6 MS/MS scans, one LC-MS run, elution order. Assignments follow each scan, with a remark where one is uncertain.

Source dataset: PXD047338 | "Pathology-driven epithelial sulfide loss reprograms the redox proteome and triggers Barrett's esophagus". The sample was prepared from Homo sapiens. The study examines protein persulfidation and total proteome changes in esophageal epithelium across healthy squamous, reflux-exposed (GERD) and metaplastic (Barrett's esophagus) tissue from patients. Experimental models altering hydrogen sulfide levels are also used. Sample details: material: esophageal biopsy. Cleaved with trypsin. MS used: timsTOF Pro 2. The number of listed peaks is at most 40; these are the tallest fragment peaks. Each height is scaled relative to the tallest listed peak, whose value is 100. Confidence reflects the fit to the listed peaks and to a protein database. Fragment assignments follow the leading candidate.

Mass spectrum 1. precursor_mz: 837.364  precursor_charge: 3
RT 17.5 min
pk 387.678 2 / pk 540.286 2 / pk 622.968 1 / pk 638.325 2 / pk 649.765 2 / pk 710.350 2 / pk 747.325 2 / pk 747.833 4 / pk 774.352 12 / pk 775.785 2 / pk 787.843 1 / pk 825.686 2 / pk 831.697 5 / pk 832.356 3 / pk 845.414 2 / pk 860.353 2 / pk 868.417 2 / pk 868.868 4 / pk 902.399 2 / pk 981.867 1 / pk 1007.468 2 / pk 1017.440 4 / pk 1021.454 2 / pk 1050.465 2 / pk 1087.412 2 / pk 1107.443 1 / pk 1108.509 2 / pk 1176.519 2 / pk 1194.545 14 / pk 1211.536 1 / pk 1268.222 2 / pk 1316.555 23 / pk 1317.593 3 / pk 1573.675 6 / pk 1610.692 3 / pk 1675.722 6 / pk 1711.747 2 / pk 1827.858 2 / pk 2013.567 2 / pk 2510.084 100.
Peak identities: nothing assigned
Candidates, best first: no reliable match

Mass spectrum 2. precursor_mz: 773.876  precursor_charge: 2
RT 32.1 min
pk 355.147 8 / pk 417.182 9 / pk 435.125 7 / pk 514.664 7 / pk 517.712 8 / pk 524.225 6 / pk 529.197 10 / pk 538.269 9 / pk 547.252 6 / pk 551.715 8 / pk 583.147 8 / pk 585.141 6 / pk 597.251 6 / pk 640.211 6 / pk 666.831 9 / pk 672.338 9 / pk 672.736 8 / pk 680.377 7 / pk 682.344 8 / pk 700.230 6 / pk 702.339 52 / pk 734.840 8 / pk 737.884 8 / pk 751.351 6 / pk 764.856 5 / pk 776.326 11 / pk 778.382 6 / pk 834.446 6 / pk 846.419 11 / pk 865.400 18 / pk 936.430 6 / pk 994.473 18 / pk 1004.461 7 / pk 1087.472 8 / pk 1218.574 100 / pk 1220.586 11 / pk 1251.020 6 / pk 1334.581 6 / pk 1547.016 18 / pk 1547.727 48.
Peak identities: 1218.574 y11, 702.339 y7, 865.400 y8, 682.344 b7
Candidates, best first: {"SGALPQQYPASGENK": 0.60}

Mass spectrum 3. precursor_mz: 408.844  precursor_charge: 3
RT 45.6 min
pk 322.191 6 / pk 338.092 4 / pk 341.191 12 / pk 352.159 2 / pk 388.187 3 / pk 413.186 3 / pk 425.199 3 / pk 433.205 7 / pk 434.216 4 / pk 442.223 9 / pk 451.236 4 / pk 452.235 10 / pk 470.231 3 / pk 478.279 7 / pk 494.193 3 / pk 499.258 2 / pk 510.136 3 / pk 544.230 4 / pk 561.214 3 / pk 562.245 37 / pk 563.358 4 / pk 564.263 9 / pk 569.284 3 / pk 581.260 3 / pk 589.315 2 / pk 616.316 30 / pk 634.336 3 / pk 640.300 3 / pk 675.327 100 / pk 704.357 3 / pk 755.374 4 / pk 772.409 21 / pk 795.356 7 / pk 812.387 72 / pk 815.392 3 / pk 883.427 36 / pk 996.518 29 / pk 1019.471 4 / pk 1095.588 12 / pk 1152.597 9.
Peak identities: 562.245 y4, 433.205 y3, 544.230 y9²⁺
Candidates, best first: {"HETGTHEEER": 0.35}

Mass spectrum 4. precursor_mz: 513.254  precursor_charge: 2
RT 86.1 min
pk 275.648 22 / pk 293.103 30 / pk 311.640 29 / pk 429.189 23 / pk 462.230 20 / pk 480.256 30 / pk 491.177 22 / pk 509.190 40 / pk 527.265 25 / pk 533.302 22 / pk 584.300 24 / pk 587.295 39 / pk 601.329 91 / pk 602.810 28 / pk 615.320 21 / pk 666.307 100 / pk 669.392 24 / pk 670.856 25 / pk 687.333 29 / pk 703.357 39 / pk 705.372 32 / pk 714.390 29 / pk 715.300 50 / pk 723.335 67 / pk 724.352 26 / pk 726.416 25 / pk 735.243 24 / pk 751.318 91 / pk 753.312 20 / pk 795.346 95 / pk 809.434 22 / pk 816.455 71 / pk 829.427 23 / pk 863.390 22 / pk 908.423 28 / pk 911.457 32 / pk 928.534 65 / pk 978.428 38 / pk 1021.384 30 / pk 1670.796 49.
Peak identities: nothing assigned
Candidates, best first: no reliable match

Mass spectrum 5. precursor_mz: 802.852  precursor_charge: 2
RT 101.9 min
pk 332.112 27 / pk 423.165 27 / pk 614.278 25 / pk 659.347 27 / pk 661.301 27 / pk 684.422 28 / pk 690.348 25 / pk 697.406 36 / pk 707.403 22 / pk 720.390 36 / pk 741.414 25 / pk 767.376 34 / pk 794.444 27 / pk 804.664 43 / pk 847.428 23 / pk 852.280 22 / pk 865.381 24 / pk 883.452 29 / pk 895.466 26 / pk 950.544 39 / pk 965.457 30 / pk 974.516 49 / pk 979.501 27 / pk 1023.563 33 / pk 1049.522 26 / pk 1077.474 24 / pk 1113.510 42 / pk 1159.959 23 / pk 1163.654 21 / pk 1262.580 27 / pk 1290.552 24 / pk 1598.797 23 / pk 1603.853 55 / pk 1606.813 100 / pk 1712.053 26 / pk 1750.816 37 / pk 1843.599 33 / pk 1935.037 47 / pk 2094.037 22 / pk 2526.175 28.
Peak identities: nothing assigned
Candidates, best first: unassigned

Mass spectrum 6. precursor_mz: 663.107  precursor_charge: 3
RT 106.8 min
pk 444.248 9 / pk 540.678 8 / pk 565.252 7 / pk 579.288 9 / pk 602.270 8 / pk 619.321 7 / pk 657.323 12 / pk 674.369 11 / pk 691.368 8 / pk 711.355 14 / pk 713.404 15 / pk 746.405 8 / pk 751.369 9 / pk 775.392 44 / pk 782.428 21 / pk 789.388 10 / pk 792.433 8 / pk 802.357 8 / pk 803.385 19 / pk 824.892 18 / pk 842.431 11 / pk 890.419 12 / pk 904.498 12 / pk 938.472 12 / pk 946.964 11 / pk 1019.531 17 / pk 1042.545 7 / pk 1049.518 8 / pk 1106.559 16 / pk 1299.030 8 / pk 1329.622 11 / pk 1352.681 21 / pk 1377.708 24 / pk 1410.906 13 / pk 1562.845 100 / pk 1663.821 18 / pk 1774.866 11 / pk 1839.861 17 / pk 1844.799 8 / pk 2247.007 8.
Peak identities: nothing assigned
Candidates, best first: no reliable match